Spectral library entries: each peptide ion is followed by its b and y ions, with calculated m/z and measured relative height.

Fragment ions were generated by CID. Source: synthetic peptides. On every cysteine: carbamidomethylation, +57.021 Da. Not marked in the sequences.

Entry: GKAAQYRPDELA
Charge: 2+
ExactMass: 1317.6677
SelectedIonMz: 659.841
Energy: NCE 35
peakList:
- mass_to_charge: 257.161
  rel: 4
  label: "b3"
- mass_to_charge: 310.164
  rel: 5
  label: "b6^2"
- mass_to_charge: 328.198
  rel: 11
  label: "b4"
- mass_to_charge: 332.182
  rel: 1
  label: "y3"
- mass_to_charge: 456.257
  rel: 9
  label: "b5"
- mass_to_charge: 494.254
  rel: 25
  label: "b9^2"
- mass_to_charge: 496.246
  rel: 1
  label: "y8^2"
- mass_to_charge: 544.261
  rel: 16
  label: "y5"
- mass_to_charge: 558.775
  rel: 31
  label: "b10^2"
- mass_to_charge: 567.283
  rel: 2
  label: "y10^2"
- mass_to_charge: 615.317
  rel: 100
  label: "b11^2"
- mass_to_charge: 619.320
  rel: 10
  label: "b6"
- mass_to_charge: 631.330
  rel: 1
  label: "y11^2"
- mass_to_charge: 700.362
  rel: 15
  label: "y6"
- mass_to_charge: 775.421
  rel: 28
  label: "b7"
- mass_to_charge: 863.426
  rel: 27
  label: "y7"
- mass_to_charge: 987.501
  rel: 13
  label: "b9"
- mass_to_charge: 991.484
  rel: 27
  label: "y8"
- mass_to_charge: 1062.521
  rel: 41
  label: "y9"
- mass_to_charge: 1116.543
  rel: 5
  label: "b10"

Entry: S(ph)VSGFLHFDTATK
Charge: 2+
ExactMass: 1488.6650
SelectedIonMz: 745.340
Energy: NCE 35
peakList:
- mass_to_charge: 248.160
  rel: 4
  label: "y2"
- mass_to_charge: 319.198
  rel: 4
  label: "y3"
- mass_to_charge: 354.106
  rel: 2
  label: "b3"
- mass_to_charge: 404.673
  rel: 1
  label: "b7^2"
- mass_to_charge: 410.203
  rel: 2
  label: "y7^2"
- mass_to_charge: 411.128
  rel: 1
  label: "b4"
- mass_to_charge: 420.245
  rel: 36
  label: "y4"
- mass_to_charge: 466.745
  rel: 2
  label: "y8^2"
- mass_to_charge: 535.272
  rel: 12
  label: "y5"
- mass_to_charge: 540.280
  rel: 4
  label: "y9^2"
- mass_to_charge: 558.196
  rel: 2
  label: "b5"
- mass_to_charge: 568.790
  rel: 28
  label: "y10^2"
- mass_to_charge: 612.306
  rel: 100
  label: "y11^2"
- mass_to_charge: 661.841
  rel: 52
  label: "y12^2"
- mass_to_charge: 671.280
  rel: 2
  label: "b6"
- mass_to_charge: 672.287
  rel: 2
  label: "b12^2"
- mass_to_charge: 682.341
  rel: 34
  label: "y6"
- mass_to_charge: 808.339
  rel: 11
  label: "b7"
- mass_to_charge: 819.400
  rel: 42
  label: "y7"
- mass_to_charge: 932.484
  rel: 28
  label: "y8"
- mass_to_charge: 955.407
  rel: 5
  label: "b8"
- mass_to_charge: 1070.434
  rel: 16
  label: "b9"
- mass_to_charge: 1079.552
  rel: 5
  label: "y9"
- mass_to_charge: 1136.573
  rel: 11
  label: "y10"
- mass_to_charge: 1171.482
  rel: 2
  label: "b10"
- mass_to_charge: 1223.605
  rel: 3
  label: "y11"
- mass_to_charge: 1242.519
  rel: 3
  label: "b11"
- mass_to_charge: 1343.567
  rel: 3
  label: "b12"

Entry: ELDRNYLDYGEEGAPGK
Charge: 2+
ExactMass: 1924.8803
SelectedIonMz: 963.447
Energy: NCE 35
peakList:
- mass_to_charge: 301.187
  rel: 31
  label: "y3"
- mass_to_charge: 372.224
  rel: 3
  label: "y4"
- mass_to_charge: 429.246
  rel: 10
  label: "y5"
- mass_to_charge: 514.262
  rel: 2
  label: "b4"
- mass_to_charge: 558.288
  rel: 9
  label: "y6"
- mass_to_charge: 628.305
  rel: 2
  label: "b5"
- mass_to_charge: 687.331
  rel: 2
  label: "y7"
- mass_to_charge: 744.352
  rel: 12
  label: "y8"
- mass_to_charge: 777.839
  rel: 2
  label: "b13^2"
- mass_to_charge: 784.871
  rel: 24
  label: "y14^2"
- mass_to_charge: 791.368
  rel: 6
  label: "b6"
- mass_to_charge: 813.358
  rel: 2
  label: "b14^2"
- mass_to_charge: 842.384
  rel: 5
  label: "y15^2"
- mass_to_charge: 890.395
  rel: 4
  label: "b16^2"
- mass_to_charge: 898.926
  rel: 12
  label: "y16^2"
- mass_to_charge: 904.452
  rel: 17
  label: "b7"
- mass_to_charge: 907.416
  rel: 84
  label: "y9"
- mass_to_charge: 1019.479
  rel: 100
  label: "b8"
- mass_to_charge: 1022.443
  rel: 13
  label: "y10"
- mass_to_charge: 1135.527
  rel: 6
  label: "y11"
- mass_to_charge: 1182.543
  rel: 18
  label: "b9"
- mass_to_charge: 1239.564
  rel: 5
  label: "b10"
- mass_to_charge: 1298.590
  rel: 4
  label: "y12"
- mass_to_charge: 1368.607
  rel: 17
  label: "b11"
- mass_to_charge: 1412.633
  rel: 3
  label: "y13"
- mass_to_charge: 1497.649
  rel: 19
  label: "b12"
- mass_to_charge: 1554.671
  rel: 7
  label: "b13"
- mass_to_charge: 1625.708
  rel: 98
  label: "b14"
- mass_to_charge: 1779.782
  rel: 3
  label: "b16"

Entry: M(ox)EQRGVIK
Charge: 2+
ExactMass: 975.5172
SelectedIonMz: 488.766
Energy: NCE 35
peakList:
- mass_to_charge: 147.113
  rel: 16
  label: "y1"
- mass_to_charge: 260.197
  rel: 21
  label: "y2"
- mass_to_charge: 277.085
  rel: 5
  label: "b2"
- mass_to_charge: 350.727
  rel: 37
  label: "y6^2"
- mass_to_charge: 359.265
  rel: 11
  label: "y3"
- mass_to_charge: 415.248
  rel: 5
  label: "y7^2"
- mass_to_charge: 416.287
  rel: 11
  label: "y4"
- mass_to_charge: 561.245
  rel: 11
  label: "b4"
- mass_to_charge: 572.388
  rel: 5
  label: "y5"
- mass_to_charge: 618.266
  rel: 11
  label: "b5"
- mass_to_charge: 700.446
  rel: 21
  label: "y6"
- mass_to_charge: 717.335
  rel: 63
  label: "b6"
- mass_to_charge: 830.419
  rel: 100
  label: "b7"

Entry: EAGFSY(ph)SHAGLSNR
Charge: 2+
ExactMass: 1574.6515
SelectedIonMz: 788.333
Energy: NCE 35
peakList:
- mass_to_charge: 289.162
  rel: 5
  label: "y2"
- mass_to_charge: 376.194
  rel: 52
  label: "y3"
- mass_to_charge: 377.701
  rel: 5
  label: "y7^2"
- mass_to_charge: 405.177
  rel: 4
  label: "b4"
- mass_to_charge: 421.217
  rel: 2
  label: "y8^2"
- mass_to_charge: 489.278
  rel: 27
  label: "y4"
- mass_to_charge: 492.209
  rel: 8
  label: "b5"
- mass_to_charge: 515.687
  rel: 3
  label: "b9^2"
- mass_to_charge: 542.732
  rel: 8
  label: "y9^2"
- mass_to_charge: 544.198
  rel: 3
  label: "b10^2"
- mass_to_charge: 546.299
  rel: 100
  label: "y5"
- mass_to_charge: 586.248
  rel: 36
  label: "y10^2"
- mass_to_charge: 617.337
  rel: 72
  label: "y6"
- mass_to_charge: 659.782
  rel: 22
  label: "y11^2"
- mass_to_charge: 688.293
  rel: 86
  label: "y12^2"
- mass_to_charge: 701.277
  rel: 9
  label: "b13^2"
- mass_to_charge: 723.812
  rel: 38
  label: "y13^2"
- mass_to_charge: 735.239
  rel: 31
  label: "b6"
- mass_to_charge: 754.395
  rel: 42
  label: "y7"
- mass_to_charge: 822.271
  rel: 5
  label: "b7"
- mass_to_charge: 841.427
  rel: 44
  label: "y8"
- mass_to_charge: 959.329
  rel: 23
  label: "b8"
- mass_to_charge: 1030.367
  rel: 35
  label: "b9"
- mass_to_charge: 1084.457
  rel: 31
  label: "y9"
- mass_to_charge: 1087.388
  rel: 4
  label: "b10"
- mass_to_charge: 1171.489
  rel: 42
  label: "y10"
- mass_to_charge: 1200.472
  rel: 17
  label: "b11"
- mass_to_charge: 1287.504
  rel: 3
  label: "b12"
- mass_to_charge: 1318.558
  rel: 1
  label: "y11"
- mass_to_charge: 1401.547
  rel: 5
  label: "b13"